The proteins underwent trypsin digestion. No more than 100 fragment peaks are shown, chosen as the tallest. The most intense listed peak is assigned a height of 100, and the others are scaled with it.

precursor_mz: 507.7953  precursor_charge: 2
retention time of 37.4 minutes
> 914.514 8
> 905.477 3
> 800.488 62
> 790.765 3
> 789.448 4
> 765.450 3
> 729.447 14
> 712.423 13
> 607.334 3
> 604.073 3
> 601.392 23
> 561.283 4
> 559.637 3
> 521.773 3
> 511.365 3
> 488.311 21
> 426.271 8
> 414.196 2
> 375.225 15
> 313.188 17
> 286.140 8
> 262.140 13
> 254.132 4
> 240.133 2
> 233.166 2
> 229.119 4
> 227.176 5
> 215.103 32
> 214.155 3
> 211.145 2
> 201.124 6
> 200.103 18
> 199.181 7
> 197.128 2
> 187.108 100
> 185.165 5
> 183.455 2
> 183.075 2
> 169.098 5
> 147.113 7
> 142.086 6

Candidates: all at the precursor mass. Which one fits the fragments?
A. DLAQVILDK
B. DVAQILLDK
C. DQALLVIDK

B fits best.

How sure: 0.99
Fragment ions: 147.113 (y1), 187.108 (a2), 199.181 (internal IL-CO), 200.103 (internal AQ), 201.124 (internal LD-CO), 215.103 (b2), 227.176 (internal IL), 229.119 (internal LD), 262.140 (y2), 286.140 (b3), 313.188 (internal AQI), 375.225 (y3), 414.196 (b4), 426.271 (internal AQIL), 488.311 (y4), 601.392 (y5), 712.423 (y6-NH3), 729.447 (y6), 800.488 (y7)